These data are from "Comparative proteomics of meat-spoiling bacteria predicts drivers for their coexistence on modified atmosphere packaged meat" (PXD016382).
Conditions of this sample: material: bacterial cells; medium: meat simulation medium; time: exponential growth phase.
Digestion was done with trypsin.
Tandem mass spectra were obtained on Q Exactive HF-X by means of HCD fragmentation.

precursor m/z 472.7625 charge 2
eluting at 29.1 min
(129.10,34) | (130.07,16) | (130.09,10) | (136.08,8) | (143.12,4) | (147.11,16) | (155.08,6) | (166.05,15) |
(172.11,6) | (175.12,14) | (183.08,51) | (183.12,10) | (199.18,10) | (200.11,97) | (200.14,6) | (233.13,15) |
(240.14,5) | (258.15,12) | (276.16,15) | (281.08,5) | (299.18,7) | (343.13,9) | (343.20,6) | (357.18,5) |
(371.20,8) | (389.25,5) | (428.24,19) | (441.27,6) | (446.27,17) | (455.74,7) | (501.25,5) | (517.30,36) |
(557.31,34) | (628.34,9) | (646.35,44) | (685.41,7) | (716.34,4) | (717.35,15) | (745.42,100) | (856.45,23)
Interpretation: AQVEAGLEK (0.99)
Modifications: none
Matched intensity: 71%
Bonds covered: 7 of 8
Precursor neutral mass: 943.510 Da
Fragment ions: 129.10 y1-H2O; 130.09 y1-NH3; 147.11 y1; 172.11 a2; 183.08 b2-NH3; 200.11 b2; 258.15 y2-H2O; 276.16 y2; 299.18 b3; 357.18 internal QVE; 371.20 internal EAGL; 389.25 y3; 428.24 y8-H2O²⁺; 446.27 y4; 517.30 y5; 628.34 y6-H2O; 646.35 y6; 745.42 y7; 856.45 y8-NH3